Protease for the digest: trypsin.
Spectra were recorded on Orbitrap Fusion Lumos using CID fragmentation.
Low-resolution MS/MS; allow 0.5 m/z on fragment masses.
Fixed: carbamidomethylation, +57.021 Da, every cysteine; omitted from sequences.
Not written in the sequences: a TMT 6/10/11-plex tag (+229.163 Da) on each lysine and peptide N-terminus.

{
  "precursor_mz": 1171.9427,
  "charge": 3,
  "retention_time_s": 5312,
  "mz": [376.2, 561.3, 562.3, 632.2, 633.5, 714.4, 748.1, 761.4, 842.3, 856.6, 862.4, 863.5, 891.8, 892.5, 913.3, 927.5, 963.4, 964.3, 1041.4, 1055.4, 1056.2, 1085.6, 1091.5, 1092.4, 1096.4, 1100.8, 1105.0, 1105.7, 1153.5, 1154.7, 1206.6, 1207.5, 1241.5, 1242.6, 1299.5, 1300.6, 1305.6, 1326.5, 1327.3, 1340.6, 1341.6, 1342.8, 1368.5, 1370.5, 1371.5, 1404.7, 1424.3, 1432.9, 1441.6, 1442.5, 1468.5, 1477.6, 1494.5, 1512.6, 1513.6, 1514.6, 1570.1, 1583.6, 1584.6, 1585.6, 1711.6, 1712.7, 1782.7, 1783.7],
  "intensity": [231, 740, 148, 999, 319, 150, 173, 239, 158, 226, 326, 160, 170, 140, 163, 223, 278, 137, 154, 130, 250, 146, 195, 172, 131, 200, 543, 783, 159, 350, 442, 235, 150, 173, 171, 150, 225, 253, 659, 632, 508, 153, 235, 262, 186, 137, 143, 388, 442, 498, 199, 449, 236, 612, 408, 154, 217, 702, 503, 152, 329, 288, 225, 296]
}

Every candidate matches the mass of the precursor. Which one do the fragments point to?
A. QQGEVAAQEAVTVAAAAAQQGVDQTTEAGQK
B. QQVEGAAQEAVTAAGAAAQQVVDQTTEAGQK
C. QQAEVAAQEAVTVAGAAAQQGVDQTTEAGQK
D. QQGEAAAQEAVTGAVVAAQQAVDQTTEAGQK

Best fit: B
The matched b and y ions number 16 for A, 22 for B, 13 for C and 10 for D.

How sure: 99%
Peaks accounted for:
* 376.2 = y1+
* 561.3 = y3+
* 562.3 = y3+ isotope
* 632.2 = y4+
* 761.4 = y5+
* 842.3 = b6+
* 856.6 = b16++
* 862.4 = y6+
* 863.5 = y6+ isotope
* 891.8 = b17++
* 913.3 = b7+
* 927.5 = b18++
* 963.4 = y7+
* 964.3 = y7+ isotope
* 1041.4 = b8+
* 1055.4 = b20++
* 1091.5 = y8+
* 1105.0 = b21++
* 1153.5 = b9-NH3+
* 1154.7 = b22++
* 1206.6 = y9+
* 1207.5 = y9+ isotope
* 1241.5 = b10+
* 1305.6 = y10+
* 1326.5 = b25++
* 1340.6 = b11+
* 1341.6 = b11+ isotope
* 1404.7 = y11+
* 1441.6 = b12+ or b27++
* 1477.6 = b28++
* 1512.6 = b13+
* 1513.6 = b13+ isotope
* 1583.6 = b14+
* 1584.6 = b14+ isotope
* 1711.6 = b16+
* 1712.7 = b16+ isotope
* 1782.7 = b17+
* 1783.7 = b17+ isotope